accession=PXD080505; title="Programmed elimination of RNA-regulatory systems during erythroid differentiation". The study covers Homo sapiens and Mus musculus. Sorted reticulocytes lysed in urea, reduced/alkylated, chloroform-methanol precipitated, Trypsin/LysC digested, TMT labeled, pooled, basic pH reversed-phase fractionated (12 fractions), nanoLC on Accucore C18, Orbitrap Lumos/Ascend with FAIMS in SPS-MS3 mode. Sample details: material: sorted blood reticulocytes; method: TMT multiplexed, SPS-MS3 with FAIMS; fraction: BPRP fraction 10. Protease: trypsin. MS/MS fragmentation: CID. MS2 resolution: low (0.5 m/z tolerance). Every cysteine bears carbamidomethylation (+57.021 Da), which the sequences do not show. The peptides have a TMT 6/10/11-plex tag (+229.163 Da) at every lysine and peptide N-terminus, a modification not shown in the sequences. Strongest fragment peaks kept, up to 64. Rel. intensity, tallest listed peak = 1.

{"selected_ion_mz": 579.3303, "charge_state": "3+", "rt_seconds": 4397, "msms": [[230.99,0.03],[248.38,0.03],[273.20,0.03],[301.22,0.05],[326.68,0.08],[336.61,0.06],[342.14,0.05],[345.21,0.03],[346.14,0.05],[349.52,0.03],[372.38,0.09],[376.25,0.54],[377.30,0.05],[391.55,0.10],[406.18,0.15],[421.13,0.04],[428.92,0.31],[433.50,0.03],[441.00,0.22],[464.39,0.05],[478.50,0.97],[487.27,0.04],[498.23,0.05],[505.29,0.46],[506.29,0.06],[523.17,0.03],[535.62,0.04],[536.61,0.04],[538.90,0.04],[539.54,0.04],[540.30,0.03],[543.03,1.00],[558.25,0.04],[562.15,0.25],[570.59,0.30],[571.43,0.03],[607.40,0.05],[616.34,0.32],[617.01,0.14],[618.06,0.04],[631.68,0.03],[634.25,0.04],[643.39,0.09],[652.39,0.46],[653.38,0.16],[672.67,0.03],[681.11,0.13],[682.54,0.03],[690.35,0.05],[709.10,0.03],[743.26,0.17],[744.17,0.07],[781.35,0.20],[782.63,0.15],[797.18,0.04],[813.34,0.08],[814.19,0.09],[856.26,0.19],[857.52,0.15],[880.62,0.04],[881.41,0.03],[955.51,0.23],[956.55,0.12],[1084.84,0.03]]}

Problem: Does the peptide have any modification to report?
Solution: No modifications to list.

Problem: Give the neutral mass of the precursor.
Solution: The m/z less the proton mass (1.00728), all multiplied by 3, is 1734.969 Da.

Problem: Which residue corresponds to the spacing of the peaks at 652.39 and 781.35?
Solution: A gap of 128.96 fits glutamate (E), residue mass 129.04.

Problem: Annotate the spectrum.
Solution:
326.68: y3++
372.38: b4++
376.25: y1
377.30: y1 13C
428.92: b5++
441.00: y5++
478.50: b6++
487.27: y2-H2O
505.29: y2
506.29: y2 13C
543.03: b7++
616.34: b8++
652.39: y3
653.38: y3 13C
681.11: b9++ or y9-H2O++
743.26: b4
744.17: b4 13C
781.35: y4
955.51: b6
956.55: b6 13C

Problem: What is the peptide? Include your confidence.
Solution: QQWALVEFEK - secure

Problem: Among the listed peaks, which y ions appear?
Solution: y1, y2, y3, y4 and y5.

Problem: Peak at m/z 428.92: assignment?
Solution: The peak at m/z 428.92 comes from b5++, that is, the first 5 residues (QQWAL), charge 2+.